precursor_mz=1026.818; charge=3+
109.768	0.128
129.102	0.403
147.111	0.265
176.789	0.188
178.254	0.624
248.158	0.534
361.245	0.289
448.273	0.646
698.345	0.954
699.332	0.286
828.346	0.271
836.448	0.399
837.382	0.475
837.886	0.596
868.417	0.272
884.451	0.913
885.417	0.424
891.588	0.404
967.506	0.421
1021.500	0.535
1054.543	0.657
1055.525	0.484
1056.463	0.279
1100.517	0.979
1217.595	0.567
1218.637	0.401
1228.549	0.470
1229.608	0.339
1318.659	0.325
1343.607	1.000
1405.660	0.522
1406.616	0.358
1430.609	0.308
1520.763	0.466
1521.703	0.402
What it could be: none found

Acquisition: Sample conditions: organism: Saccharomyces cerevisiae. Digest: trypsin. How were the ions fragmented? By HCD.